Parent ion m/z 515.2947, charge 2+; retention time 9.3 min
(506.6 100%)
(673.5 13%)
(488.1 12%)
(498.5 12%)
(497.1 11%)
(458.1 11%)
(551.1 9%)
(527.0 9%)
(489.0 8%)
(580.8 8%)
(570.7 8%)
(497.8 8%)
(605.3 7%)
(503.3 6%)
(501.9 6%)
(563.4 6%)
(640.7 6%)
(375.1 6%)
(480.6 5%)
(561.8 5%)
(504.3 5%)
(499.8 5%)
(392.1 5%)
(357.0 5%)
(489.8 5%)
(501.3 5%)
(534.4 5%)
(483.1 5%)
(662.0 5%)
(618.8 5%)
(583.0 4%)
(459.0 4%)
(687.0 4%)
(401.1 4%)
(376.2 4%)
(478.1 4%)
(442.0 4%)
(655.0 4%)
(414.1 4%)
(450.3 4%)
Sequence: NNQGKITVR - 98%
Modified residues: none
Elemental formula: C42H76N16O14
Calculated mass: 1028.5727 Da
Share of listed intensity explained: 43%
Bonds covered: 5 of 8
Protein's organism: Trichococcus patagoniensis
Interpreted peaks: 375.1 is y3, 488.1 is y4, 673.5 is y6, 458.1 is y8^2+, 357.0 is b3, 414.1 is b4, 506.6 is precursor-18^2+

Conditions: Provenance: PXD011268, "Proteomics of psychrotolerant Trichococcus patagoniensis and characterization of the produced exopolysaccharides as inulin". The biological material was derived from Trichococcus patagoniensis. Experimental condition: strain: DSM 18806T; material: cells; treatment: growth at 30 °C; extract: French press lysate, in-gel tryptic digest; fraction: gel slice c. Protease for the digest: trypsin. Acquisition: CID on LTQ Orbitrap. Fragment tolerance: 0.5 m/z.